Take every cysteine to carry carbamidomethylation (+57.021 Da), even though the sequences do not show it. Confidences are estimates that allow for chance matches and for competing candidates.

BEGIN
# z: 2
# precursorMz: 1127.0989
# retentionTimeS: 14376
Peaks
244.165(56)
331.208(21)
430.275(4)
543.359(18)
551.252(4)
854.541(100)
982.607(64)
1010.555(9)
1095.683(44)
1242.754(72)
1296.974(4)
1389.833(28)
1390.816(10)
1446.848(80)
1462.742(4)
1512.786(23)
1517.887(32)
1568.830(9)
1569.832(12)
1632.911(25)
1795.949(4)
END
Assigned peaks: 331.208 -> y3, 430.275 -> y4, 543.359 -> y5, 854.541 -> y8, 982.607 -> y9, 1095.683 -> y10, 1242.754 -> y11, 1389.833 -> y12, 1446.848 -> y13, 1517.887 -> y14, 1632.911 -> y15, 1795.949 -> y16, 244.165 -> a3
First choice: LTGADYDAGFFIQPTILVGVR, 99%
Monoisotopic mass: 2252.1841 Da
Precursor mass error: -0.4 ppm
Explained intensity: 88%
Bond coverage: 12 of 20
Protein's organism: Pseudomonas putida
Measured neutral mass: 2252.183 Da

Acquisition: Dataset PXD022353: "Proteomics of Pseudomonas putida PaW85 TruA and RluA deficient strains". The sample was prepared from Pseudomonas putida KT2440. Sample conditions: strain: PaW85 (KT2440 isogenic); material: whole cells; genotype: truA deletion; medium: M9 glucose + casamino acids; time: mid-log phase. Enzymatic digestion was performed using trypsin. MS used: LTQ Orbitrap XL.